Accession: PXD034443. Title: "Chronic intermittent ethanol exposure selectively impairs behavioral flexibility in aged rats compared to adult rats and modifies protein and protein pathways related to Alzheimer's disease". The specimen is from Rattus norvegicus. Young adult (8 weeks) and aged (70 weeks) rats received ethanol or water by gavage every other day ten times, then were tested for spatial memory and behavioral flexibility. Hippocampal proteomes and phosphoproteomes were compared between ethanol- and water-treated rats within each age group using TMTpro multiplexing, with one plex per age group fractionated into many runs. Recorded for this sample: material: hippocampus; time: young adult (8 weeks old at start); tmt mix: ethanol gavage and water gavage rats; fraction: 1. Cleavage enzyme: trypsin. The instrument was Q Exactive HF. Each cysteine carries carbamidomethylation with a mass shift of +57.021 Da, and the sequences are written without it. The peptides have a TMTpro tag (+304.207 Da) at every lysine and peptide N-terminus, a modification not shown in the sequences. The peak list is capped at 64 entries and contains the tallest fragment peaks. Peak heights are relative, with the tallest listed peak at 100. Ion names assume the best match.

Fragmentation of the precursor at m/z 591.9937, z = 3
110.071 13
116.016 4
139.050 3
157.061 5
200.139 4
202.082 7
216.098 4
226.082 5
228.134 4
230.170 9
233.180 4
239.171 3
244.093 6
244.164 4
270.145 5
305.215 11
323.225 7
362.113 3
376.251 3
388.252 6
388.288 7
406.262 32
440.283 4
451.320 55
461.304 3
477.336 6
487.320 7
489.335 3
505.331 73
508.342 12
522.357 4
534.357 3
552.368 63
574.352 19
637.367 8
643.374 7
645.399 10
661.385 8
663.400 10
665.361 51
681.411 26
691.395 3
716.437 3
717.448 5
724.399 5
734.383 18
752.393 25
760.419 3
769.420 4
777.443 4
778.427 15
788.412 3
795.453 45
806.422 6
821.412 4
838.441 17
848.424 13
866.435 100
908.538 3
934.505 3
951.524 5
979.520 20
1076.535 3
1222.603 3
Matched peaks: 866.435 (b5); 505.331 (b2); 552.368 (y2); 451.320 (y1); 665.361 (b3); 795.453 (y4); 406.262 (b1); 681.411 (y3); 752.393 (b4); 979.520 (b6); 734.383 (b4-H2O); 838.441 (a5); 778.427 (y4-NH3); 848.424 (b5-H2O); 305.215 (cleaved tag); 663.400 (y3-H2O); 637.367 (a3); 487.320 (b2-H2O); 202.082 (internal SN); 244.093 (internal NE); 477.336 (a2); 951.524 (a6); 724.399 (a4); 226.082 (internal NE-H2O); 216.098 (internal NE-CO); 200.139 (internal NI-CO); 228.134 (internal NI); 777.443 (y4-H2O); 534.357 (y2-H2O); 1076.535 (b7-NH3); 1222.603 (b8); 908.538 (y5); 362.113 (internal CSN)
Putative peptide: TVCSNINETK, 0.99
Modified residues: only the fixed ones | Calculated monoisotopic mass: 1772.9588 Da | Precursor mass error: +0.3 ppm | Explained intensity: 79% | Observed mass: 1772.959 Da | Residues the ladder does not order: none